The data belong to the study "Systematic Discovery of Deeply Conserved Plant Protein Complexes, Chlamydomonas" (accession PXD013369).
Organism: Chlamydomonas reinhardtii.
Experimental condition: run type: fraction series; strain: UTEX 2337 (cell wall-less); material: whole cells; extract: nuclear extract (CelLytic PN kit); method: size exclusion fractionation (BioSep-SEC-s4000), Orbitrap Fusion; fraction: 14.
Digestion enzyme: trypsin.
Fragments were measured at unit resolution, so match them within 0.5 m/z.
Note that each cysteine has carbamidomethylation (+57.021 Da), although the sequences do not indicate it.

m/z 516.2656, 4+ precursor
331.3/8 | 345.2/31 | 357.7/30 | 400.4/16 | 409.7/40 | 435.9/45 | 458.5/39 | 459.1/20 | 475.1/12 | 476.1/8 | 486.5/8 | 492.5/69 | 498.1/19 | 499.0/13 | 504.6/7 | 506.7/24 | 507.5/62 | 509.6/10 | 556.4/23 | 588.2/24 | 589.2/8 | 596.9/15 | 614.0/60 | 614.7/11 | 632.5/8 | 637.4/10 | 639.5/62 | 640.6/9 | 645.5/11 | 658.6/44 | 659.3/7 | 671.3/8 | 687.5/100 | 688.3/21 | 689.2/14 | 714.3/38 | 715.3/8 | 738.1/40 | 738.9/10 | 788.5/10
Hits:
#1 AGGECLTFDQLALQRPTGK [0.99]
Calculated mass: 2061.0313 Da
Precursor error: +1.0 ppm
Matched intensity: 48%
Cleavages seen: 8 of 18
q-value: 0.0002
Protein: Large ribosomal subunit protein uL15/eL18 domain-containing protein (CHLRE_12g512600v5, A8IKZ2)
Taxon: Chlamydomonas reinhardtii
Peak annotations: y7²⁺ (400.4) | y11³⁺ (409.7) | y8²⁺ (435.9) | b5 (475.1) | y9²⁺ or y13³⁺ (492.5) | y10²⁺ (556.4) | b6 (588.2) | b6 13C (589.2) | b11²⁺ (596.9) | y11²⁺ (614.0) | b12²⁺ (632.5) | y17³⁺ (645.5) | b7-H2O (671.3) | y12²⁺ (687.5) | y13²⁺ (738.1)